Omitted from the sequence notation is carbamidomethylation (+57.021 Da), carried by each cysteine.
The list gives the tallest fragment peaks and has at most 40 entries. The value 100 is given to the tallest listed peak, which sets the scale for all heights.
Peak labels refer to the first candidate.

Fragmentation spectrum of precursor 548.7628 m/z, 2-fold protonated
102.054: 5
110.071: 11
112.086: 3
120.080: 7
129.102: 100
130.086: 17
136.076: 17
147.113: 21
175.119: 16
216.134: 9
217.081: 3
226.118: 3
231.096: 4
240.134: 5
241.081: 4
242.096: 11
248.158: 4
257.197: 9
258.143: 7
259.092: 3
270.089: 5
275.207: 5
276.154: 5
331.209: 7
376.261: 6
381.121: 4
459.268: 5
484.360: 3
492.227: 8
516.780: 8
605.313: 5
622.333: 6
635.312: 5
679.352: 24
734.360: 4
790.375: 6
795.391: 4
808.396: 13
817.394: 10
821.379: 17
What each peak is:
mz,ion
679.352,y6
136.076,imm. Y
175.119,y1
808.396,y7
331.209,y3
622.333,y5
102.054,imm. E
459.268,y4
112.086,imm. R-NH3
Interpretation: CKEGYQGVR
Conf.: 0.99
Close rivals: none found
Modifications: only the fixed ones
Calculated monoisotopic mass: 1095.5131 Da
Precursor mass error: -1.9 ppm
Bonds covered: 6 of 8
Neutral mass: 1095.511 Da
Stretches of unproven order: C1-K2, G7-V8

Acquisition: Conditions of this sample: run type: standard. Fragmentation was carried out by HCD. No biological sample was used; the peptides were synthesised.